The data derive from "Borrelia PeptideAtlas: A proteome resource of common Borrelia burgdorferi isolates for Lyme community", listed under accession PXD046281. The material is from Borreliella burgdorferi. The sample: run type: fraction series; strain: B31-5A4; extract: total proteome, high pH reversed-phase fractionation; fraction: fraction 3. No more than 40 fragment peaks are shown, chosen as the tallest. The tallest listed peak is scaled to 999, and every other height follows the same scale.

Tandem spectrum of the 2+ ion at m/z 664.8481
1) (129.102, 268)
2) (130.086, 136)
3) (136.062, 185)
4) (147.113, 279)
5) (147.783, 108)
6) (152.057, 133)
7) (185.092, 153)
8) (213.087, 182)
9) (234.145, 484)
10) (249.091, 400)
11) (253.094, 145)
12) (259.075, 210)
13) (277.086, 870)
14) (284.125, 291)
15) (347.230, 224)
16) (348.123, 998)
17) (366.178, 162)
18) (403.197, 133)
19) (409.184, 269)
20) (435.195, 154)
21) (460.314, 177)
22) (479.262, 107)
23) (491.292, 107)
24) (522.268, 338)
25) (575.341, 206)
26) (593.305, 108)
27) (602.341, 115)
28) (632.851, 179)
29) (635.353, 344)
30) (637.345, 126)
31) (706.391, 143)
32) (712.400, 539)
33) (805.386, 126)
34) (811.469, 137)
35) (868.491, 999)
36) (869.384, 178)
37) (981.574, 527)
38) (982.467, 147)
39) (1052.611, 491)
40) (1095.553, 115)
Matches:
#1 M(+15.99)EALGVHDILSK: 99%
Chemical formula: C57H97N15O19S; Mass error: +0.8 ppm; Observed mass: 1327.682 Da
Matched peaks:
1) (129.102, 268) (y1-H2O)
2) (130.086, 136) (y1-NH3)
3) (136.062, 185) (none)
4) (147.113, 279) (y1)
5) (147.783, 108) (none)
6) (152.057, 133) (none)
7) (185.092, 153) (none)
8) (213.087, 182) (b2-CH4SO)
9) (234.145, 484) (y2)
10) (249.091, 400) (a2)
11) (253.094, 145) (internal-HD)
12) (259.075, 210) (b2-H2O)
13) (277.086, 870) (b2)
14) (284.125, 291) (b3-CH4SO)
15) (347.230, 224) (y3)
16) (348.123, 998) (b3)
17) (366.178, 162) (internal-HDI)
18) (403.197, 133) (none)
19) (409.184, 269) (internal-GVHD)
20) (435.195, 154) (b8^2)
21) (460.314, 177) (y4)
22) (479.262, 107) (internal-HDIL)
23) (491.292, 107) (y9^2)
24) (522.268, 338) (none)
25) (575.341, 206) (y5)
26) (593.305, 108) (none)
27) (602.341, 115) (none)
28) (632.851, 179) (parent-CH4SO^2)
29) (635.353, 344) (none)
30) (637.345, 126) (none)
31) (706.391, 143) (none)
32) (712.400, 539) (y6)
33) (805.386, 126) (b8-CH4SO)
34) (811.469, 137) (y7)
35) (868.491, 999) (y8)
36) (869.384, 178) (b8)
37) (981.574, 527) (y9)
38) (982.467, 147) (b9)
39) (1052.611, 491) (y10)
40) (1095.553, 115) (b10)